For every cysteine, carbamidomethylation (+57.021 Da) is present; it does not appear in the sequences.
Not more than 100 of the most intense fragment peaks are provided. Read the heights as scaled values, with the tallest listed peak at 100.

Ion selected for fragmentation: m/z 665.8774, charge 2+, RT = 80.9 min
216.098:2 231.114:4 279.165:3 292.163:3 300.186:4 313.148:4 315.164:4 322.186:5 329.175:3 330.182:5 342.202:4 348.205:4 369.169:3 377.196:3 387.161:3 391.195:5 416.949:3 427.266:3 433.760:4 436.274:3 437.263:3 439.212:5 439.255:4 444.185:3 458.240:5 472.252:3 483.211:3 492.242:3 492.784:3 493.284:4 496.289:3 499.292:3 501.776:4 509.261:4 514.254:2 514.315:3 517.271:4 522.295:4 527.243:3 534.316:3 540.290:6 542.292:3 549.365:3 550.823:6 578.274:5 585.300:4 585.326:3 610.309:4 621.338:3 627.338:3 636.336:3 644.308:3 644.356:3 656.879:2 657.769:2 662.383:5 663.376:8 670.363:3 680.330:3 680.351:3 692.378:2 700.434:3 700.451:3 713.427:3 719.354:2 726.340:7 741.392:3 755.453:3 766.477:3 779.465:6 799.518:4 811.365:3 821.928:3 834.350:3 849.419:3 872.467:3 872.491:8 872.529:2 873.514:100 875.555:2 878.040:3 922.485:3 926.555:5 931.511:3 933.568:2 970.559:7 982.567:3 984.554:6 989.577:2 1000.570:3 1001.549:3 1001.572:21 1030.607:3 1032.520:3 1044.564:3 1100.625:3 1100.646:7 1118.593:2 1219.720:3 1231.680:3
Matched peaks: {"322.186": "y2", "663.376": "y5", "873.514": "y7", "437.263": "y7 2+", "1001.572": "y8", "1100.646": "y9", "550.823": "y9 2+", "1231.680": "y10", "231.114": "b2", "330.182": "b3", "458.240": "b4", "984.554": "y8-NH3", "656.879": "prec-H2O 2+", "342.202": "internal IN(deam)L", "439.255": "internal PIN(deam)L"}
Ranked matches:
1) VMVQPIN(deam)LIFR | 95%
Formula: C62H103N15O15S | Theoretical neutral mass: 1329.7479 Da | Mass error: -5.7 ppm | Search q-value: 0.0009 | Source protein: Small nuclear ribonucleoprotein E (SNRPE, P62304) | Species: Homo sapiens | Stretches of unproven order: P5-I6, N7-I9, F10-R11

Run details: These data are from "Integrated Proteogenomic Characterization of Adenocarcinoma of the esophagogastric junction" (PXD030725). Taxonomy: Homo sapiens. Proteomic and phosphoproteomic profiling of esophagogastric junction adenocarcinoma tumors and paired normal adjacent tissues from patients. The design supports tumor versus normal adjacent tissue comparisons and comparison of proteomic subtypes among tumors. The sample: material: esophagogastric junction tissue. Proteolysis: trypsin. Instrument | autoflex.